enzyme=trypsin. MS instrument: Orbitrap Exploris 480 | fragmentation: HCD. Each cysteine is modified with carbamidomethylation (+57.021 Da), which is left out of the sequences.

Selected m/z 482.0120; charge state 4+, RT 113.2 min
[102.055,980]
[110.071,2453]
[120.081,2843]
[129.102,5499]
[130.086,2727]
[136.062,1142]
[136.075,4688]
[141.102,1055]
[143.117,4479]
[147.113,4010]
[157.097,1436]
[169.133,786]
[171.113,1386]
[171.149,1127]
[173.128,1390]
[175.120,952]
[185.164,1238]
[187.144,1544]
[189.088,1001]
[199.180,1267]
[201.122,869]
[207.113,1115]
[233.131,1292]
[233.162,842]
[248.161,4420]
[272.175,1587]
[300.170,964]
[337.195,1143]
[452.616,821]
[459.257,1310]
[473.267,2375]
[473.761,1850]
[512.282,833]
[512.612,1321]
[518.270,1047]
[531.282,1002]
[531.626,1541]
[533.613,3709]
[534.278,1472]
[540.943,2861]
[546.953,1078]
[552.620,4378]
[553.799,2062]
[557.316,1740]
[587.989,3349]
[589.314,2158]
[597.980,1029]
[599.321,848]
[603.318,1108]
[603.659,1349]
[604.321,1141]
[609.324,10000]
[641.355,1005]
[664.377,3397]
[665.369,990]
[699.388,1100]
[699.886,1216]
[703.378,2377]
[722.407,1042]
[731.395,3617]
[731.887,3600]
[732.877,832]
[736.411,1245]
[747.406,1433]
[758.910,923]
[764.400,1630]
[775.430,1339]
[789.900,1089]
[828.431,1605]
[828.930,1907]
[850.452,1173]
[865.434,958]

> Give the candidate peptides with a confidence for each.
1) VGIGHGNLAAM(ox)LLREETK | 0.99

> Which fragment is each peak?
imm E at 102.055, imm H at 110.071, a2 at 129.102, y1-17 at 130.086, y1 at 147.113, b2 at 157.097, y2 at 248.161, y14(3+) at 533.613, y15(3+) at 552.620, y9(2+) at 553.799, y10-64(2+) at 557.316, y10(2+) at 589.314, y17(3+) at 609.324, y13-64(2+) at 699.388, y13-64(2+) iso1 at 699.886, y13(2+) at 731.395, y6 at 775.430, y15(2+) at 828.431, y15(2+) iso1 at 828.930

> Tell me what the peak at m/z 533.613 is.
m/z 533.613 is identified as y14(3+), representing the last 14 residues (HGNLAAMLLREETK), charge 3+.